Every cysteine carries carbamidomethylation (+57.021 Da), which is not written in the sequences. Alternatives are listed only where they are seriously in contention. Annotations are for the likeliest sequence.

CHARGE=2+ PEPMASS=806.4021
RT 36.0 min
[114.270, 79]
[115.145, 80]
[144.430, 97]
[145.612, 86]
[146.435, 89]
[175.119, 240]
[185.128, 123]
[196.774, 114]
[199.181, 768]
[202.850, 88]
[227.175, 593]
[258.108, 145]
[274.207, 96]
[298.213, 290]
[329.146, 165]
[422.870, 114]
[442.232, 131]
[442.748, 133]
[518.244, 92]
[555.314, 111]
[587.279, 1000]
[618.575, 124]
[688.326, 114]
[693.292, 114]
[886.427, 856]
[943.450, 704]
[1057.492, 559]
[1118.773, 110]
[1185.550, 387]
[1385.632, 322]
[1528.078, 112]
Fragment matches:
175.119  y1
185.128  internal IA
199.181  a2
227.175  b2
258.108  internal AEG
298.213  b3
329.146  internal AEGA
555.314  b6
587.279  y5
688.326  y6
886.427  y8
943.450  y9
1057.492  y10
1185.550  y12
1385.632  y14
Candidate: IIAEGANGPTTPEADR
How sure: 99%
Chemical formula: C67H110N20O26 | Bonds covered: 9 of 15 | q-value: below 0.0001 | Protein: Glutamate dehydrogenase 1, mitochondrial (LOC127361278, A0A8P4K0K0) | Residues: 402-417 | Order not shown by the fragments: G5-A6, P9-T10, P12-D15

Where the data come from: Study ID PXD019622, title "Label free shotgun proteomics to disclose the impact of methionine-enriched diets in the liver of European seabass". Sampled organism(s): Dicentrarchus labrax. Recorded for this sample: material: liver; time: 85 days of feeding. The proteins were cleaved with trypsin. Data acquired on Q Exactive.